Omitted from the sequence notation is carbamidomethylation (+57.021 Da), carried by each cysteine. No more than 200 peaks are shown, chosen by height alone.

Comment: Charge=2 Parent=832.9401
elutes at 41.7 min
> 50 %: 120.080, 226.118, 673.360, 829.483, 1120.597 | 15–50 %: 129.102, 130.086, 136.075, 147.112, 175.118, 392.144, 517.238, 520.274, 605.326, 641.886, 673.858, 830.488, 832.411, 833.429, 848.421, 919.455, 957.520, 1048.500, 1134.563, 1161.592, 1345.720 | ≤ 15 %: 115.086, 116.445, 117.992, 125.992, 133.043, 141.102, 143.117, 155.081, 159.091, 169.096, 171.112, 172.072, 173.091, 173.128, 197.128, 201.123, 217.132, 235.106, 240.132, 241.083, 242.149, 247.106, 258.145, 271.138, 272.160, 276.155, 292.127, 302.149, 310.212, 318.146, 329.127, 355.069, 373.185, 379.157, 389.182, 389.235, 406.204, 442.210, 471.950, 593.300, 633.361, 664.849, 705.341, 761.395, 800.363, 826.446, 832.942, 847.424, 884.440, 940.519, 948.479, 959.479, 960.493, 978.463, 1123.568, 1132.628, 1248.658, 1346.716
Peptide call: ATFPQYQPVIMLEK
Probability: 0.99
Precursor mass error: +0.8 ppm
Intensity explained: 53%
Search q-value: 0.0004
Protein match: hyaluronoglucosaminidase (CEMIP2, A0A8C0PAJ7)
Protein positions: 1029-1042
Precursor neutral mass: 1663.866 Da
Stretches of unproven order: A1-T2, Y6-Q7, P8-V9
Interpreted peaks:
120.080: F immonium
129.102: y1-H2O
130.086: y1-NH3
136.075: Y immonium
147.112: y1
155.081: b2-H2O
173.091: b2
197.128: int(PV)
226.118: int(PQ)
258.145: y2-H2O
276.155: y2
292.127: int(QY)
302.149: b3-H2O
310.212: int(PVI)
373.185: int(FPQ)
389.182: int(PQY)
389.235: y3
517.238: int(PQYQ)
520.274: y4
633.361: y5
664.849: y11-NH3(2+)
673.360: y11(2+)
673.858: y11(2+) isotope
829.483: y7
830.488: y7 isotope
940.519: y8-NH3
1120.597: y9
1248.658: y10
1345.720: y11
1346.716: y11 isotope

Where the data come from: This one is from Canis lupus lupus. Sample conditions: material: periodontal ligament stem cells. Protein cleavage by trypsin. What were the spectra measured on? Q Exactive.